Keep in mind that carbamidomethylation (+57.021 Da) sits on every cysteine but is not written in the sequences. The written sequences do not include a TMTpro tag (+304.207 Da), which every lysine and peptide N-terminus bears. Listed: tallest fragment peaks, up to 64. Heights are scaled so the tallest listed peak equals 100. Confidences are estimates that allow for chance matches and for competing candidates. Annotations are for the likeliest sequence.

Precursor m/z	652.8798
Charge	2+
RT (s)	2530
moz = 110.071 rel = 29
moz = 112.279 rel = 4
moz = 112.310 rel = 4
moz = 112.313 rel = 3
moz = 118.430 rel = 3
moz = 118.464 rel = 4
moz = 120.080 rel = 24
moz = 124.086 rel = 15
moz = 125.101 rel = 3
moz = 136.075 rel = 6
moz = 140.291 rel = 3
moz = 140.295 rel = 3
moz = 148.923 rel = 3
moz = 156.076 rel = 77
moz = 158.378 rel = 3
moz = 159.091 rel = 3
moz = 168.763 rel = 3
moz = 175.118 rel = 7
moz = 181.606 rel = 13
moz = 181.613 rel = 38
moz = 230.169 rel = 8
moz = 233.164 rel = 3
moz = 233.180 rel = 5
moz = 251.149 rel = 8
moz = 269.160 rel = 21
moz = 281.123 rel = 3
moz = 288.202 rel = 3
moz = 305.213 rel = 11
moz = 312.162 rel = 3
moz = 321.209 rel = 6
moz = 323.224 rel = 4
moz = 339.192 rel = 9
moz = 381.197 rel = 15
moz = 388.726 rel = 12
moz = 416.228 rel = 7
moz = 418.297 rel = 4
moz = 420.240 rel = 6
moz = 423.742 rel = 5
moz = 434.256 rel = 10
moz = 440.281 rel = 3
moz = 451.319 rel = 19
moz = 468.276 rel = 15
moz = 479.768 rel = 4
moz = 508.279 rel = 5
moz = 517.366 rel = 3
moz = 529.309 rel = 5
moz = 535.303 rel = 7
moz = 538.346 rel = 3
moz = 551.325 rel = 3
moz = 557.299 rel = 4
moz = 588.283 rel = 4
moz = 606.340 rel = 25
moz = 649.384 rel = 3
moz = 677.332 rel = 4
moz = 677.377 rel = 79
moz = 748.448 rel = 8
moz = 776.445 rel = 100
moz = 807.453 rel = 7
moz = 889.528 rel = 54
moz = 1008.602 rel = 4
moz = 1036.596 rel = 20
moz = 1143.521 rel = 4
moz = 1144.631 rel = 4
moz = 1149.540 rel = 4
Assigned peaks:
156.076	y(1) +H
269.160	y(2) +L
416.228	y(3) +F
529.309	y(4) +I
434.256	b(1) +E
535.303	b(2) +T
606.340	b(3) +A
677.377	b(4) +A
776.445	b(5) +V
889.528	b(6) +I
1036.596	b(7) +F
251.149	y(2)-H2O
649.384	a(4)
748.448	a(5)
1008.602	a(7)
110.071	imm. H
120.080	imm. F
305.213	whole tag
Likeliest peptide: ETAAVIFLH
Certainty: 0.99
PTMs: only the fixed ones
Formula: C55[13C]7H98N12[15N]2O16
Monoisotopic mass: 1303.7461 Da
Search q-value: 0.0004
Protein match: Acyl-protein thioesterase 2 (LYPLA2, O95372)
Protein positions: 23-31
Peptide ends: one end was not made by the enzyme
Residues the ladder does not order: none

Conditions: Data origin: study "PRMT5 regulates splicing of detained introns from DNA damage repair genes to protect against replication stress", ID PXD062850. Sample: Homo sapiens. Sample conditions: material: Merkel cell carcinoma cells. The proteins were cleaved with trypsin. The instrument in this experiment was Orbitrap Eclipse; ions were fragmented by HCD.